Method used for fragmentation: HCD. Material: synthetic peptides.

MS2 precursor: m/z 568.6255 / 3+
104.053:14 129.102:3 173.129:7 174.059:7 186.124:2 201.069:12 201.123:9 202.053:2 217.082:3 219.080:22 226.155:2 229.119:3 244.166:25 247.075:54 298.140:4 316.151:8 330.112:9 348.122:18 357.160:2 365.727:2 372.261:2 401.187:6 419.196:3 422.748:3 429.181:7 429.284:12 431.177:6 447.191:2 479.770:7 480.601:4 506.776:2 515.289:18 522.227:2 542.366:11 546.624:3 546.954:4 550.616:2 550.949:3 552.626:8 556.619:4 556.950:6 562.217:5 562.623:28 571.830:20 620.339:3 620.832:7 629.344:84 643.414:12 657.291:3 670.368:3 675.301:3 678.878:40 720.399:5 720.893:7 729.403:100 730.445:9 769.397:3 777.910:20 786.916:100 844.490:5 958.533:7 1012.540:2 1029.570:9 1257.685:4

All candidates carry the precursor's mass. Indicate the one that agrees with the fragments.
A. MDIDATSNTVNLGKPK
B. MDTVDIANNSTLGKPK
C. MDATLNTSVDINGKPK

Selected: B, MDTVDIANNSTLGKPK. Looking at matched b and y ions, we get 7 for A, 24 for B and 6 for C.

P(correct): 0.99
Peaks accounted for:
imm M: 104.053
y1-H2O: 129.102
internal TV-CO: 173.129
internal GK: 186.124
internal TV: 201.123
internal DT: 217.082
a2: 219.080
y2-H2O: 226.155
internal DI: 229.119
y2: 244.166
b2: 247.075
internal DTV-H2O: 298.140
internal DTV: 316.151
b3-H2O: 330.112
b3: 348.122
y7++: 365.727
y3: 372.261
a4: 419.196
y8++: 422.748
b4-H2O: 429.181
y4: 429.284
internal DTVD: 431.177
b4: 447.191
y9++: 479.770
y10-NH3++: 506.776
y10++: 515.289
y5: 542.366
b5: 562.217
prec-H2O+++: 562.623
y11++: 571.830
y12-H2O++: 620.339
y12-NH3++: 620.832
y12++: 629.344
y6: 643.414
b6-H2O: 657.291
y13-NH3++: 670.368
b6: 675.301
y13++: 678.878
y14-H2O++: 720.399
y14-NH3++: 720.893
y14++: 729.403
y7: 730.445
y15-H2O++: 777.910
y15++: 786.916
y8: 844.490
y9: 958.533
y10-NH3: 1012.540
y10: 1029.570
y12: 1257.685